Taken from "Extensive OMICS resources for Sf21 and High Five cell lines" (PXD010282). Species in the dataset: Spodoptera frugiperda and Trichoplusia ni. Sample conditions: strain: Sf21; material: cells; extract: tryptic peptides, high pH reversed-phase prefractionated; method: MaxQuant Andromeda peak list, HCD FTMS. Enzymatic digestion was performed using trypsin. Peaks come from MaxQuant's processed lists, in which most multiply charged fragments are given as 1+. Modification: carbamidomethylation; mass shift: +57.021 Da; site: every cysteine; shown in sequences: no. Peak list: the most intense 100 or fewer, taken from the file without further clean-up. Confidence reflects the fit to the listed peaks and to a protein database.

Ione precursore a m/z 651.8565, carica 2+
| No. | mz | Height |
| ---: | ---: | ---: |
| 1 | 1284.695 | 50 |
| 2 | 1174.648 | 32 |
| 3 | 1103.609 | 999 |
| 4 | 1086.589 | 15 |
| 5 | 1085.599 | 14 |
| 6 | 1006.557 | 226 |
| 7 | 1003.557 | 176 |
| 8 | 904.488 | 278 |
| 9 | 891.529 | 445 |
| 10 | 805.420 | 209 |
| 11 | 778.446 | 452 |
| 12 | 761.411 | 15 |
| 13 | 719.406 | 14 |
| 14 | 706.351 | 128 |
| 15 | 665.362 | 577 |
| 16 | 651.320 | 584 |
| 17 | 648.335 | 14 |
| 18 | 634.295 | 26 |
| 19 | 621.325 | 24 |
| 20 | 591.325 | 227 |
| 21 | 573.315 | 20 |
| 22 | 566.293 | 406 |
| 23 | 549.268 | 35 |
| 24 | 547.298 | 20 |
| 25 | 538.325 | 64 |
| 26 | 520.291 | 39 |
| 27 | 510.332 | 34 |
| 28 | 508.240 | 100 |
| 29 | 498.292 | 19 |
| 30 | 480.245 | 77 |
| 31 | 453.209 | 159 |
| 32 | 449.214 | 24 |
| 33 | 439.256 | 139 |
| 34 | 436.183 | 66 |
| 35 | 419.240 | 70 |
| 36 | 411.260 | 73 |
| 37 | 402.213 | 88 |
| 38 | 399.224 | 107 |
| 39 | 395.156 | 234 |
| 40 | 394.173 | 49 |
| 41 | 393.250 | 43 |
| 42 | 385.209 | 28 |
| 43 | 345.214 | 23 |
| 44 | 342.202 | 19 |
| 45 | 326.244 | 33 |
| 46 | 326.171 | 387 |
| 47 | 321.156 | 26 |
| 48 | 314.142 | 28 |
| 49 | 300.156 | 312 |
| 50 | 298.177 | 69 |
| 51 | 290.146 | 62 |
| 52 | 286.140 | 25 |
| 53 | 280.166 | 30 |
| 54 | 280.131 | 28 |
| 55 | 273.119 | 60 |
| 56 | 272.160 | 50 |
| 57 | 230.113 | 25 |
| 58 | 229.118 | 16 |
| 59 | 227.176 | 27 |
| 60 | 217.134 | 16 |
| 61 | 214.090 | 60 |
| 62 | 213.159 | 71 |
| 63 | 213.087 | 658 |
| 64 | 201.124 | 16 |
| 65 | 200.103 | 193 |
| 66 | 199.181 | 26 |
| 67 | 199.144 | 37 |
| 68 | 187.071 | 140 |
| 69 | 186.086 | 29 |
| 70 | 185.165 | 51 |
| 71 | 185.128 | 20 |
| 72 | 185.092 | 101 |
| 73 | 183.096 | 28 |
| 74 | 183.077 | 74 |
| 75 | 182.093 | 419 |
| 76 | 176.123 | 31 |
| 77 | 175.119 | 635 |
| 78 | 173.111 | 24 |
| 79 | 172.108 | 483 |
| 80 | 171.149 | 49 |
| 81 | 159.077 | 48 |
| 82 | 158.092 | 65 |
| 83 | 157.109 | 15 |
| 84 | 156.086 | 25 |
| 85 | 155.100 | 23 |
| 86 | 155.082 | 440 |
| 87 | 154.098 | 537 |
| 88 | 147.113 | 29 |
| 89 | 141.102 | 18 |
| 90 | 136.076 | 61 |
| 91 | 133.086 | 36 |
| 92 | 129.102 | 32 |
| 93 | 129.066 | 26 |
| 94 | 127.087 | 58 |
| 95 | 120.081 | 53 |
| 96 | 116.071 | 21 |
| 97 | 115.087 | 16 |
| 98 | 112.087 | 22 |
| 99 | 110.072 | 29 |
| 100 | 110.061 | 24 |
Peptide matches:
1) QAPDLLVLYDR (prob. 99%)
Mods: none; Theoretical neutral mass: 1301.6980 Da; Mass error: +0.4 ppm; Intensity explained: 63%; Backbone bonds with an ion: 10 of 10; Neutral mass: 1301.698 Da
Assigned peaks:
- 112.087: imm(R-NH3)
- 136.076: imm(Y)
- 157.109: y1-H2O
- 158.092: y1-NH3
- 172.108: a2
- 173.111: a2 iso1
- 175.119: y1
- 176.123: y1 iso1
- 182.093: b2-H2O
- 183.077: b2-NH3
- 183.096: b2-H2O iso1
- 185.092: int. PD-CO
- 185.165: int. LV-CO
- 199.181: int. LL-CO
- 200.103: b2
- 201.124: int. DL-CO
- 213.087: int. PD
- 213.159: int. LV
- 214.090: int. PD iso1
- 227.176: int. LL
- 229.118: int. DL
- 273.119: y2-NH3
- 280.131: b3-NH3
- 290.146: y2
- 326.171: int. PDL
- 326.244: int. LLV
- 342.202: int. DLL
- 394.173: b4-H2O
- 395.156: b4-NH3
- 436.183: y3-NH3
- 439.256: int. PDLL
- 453.209: y3
- 508.240: b5-NH3
- 538.325: int. PDLLV
- 549.268: y4-NH3
- 566.293: y4
- 621.325: b6-NH3
- 648.335: y5-NH3
- 665.362: y5
- 719.406: b7-H2O
- 778.446: y6
- 891.529: y7
- 1006.557: y8
- 1085.599: y9-H2O
- 1086.589: y9-NH3
- 1103.609: y9
- 1174.648: y10